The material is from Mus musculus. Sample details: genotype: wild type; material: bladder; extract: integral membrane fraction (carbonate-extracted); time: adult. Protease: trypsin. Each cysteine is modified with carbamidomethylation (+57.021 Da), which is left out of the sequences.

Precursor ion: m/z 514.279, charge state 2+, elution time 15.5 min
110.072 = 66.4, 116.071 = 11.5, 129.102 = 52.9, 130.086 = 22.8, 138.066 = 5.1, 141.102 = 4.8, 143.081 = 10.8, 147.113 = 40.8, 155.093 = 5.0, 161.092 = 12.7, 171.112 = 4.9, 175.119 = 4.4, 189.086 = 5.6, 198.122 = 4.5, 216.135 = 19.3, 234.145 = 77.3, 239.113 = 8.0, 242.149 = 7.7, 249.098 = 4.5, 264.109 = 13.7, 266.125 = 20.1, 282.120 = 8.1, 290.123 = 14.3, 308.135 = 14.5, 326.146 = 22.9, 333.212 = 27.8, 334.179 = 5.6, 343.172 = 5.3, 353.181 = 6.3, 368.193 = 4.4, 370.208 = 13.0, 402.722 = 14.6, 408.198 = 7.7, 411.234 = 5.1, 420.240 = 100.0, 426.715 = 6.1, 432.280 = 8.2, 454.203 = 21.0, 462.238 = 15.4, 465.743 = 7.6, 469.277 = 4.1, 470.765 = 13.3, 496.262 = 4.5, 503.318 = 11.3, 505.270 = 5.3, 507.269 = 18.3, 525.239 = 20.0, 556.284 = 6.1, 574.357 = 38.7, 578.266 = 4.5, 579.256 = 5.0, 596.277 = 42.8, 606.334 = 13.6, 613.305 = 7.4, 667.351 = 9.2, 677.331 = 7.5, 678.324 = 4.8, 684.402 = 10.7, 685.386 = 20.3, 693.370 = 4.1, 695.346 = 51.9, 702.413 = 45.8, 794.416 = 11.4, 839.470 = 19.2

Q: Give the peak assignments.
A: 110.072 [imm. H], 129.102 [y1-H2O], 130.086 [y1-NH3], 143.081 [AA internal], 147.113 [y1], 161.092 [a2], 171.112 [AV internal], 189.086 [b2], 216.135 [y2-H2O], 234.145 [y2], 239.113 [TH internal], 242.149 [AAV internal], 266.125 [HQ internal], 308.135 [b3-H2O], 326.146 [b3], 333.212 [y3], 370.208 [QAAV internal], 408.198 [HQAA internal], 411.234 [y8-H2O++], 420.240 [y8++], 432.280 [y4], 454.203 [b4], 470.765 [y9++], 503.318 [y5], 505.270 [parent-H2O++], 525.239 [b5], 574.357 [y6], 578.266 [b6-H2O], 579.256 [b6-NH3], 596.277 [b6], 667.351 [a7], 677.331 [b7-H2O], 678.324 [b7-NH3], 684.402 [y7-H2O], 685.386 [y7-NH3], 695.346 [b7], 702.413 [y7], 794.416 [b8], 839.470 [y8]

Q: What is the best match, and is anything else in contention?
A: STHQAAVVSK (confidence 99%)

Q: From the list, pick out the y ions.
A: y1, y2, y3, y4, y5, y6, y7, y8 and y9.